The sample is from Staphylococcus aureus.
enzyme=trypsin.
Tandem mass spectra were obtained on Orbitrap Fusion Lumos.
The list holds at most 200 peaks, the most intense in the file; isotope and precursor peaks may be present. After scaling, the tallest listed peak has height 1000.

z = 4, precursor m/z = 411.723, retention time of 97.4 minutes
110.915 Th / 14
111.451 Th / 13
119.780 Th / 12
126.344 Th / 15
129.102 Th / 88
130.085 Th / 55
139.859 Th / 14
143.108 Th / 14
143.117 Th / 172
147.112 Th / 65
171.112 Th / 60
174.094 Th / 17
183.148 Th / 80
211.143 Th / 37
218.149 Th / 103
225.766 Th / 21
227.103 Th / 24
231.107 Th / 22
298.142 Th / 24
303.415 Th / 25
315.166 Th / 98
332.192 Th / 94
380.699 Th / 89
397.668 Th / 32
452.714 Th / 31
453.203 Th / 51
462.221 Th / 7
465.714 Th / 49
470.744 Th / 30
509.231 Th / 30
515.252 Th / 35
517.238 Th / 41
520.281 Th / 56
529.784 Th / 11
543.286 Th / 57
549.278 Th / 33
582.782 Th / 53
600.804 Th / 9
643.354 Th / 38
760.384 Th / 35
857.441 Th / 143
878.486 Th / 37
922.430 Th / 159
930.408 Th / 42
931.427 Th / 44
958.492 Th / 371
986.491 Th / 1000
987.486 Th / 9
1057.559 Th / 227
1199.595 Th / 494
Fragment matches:
mz,ion
147.112,y1 +K
218.149,y2 +A
332.192,y3 +N
582.782,y10^2+
171.112,b2 +GL
760.384,b7
857.441,b8 +P
986.491,b9 +E
1199.595,b11 +VN
129.102,y1-H2O
130.085,y1-NH3
315.166,y3-NH3
517.238,y9-H2O^2+
143.117,a2
958.492,a9
183.148,PI-CO internal
211.143,PI internal
227.103,PE internal
987.486,b9 isotope
Top hit: GLVPIIEPEVNINAK and a calcium ion in place of two protons (+37.947 Da), position not fixed by the fragments - fairly high, 90%
From protein: Fructose-bisphosphate aldolase class 1 (fda, P67472)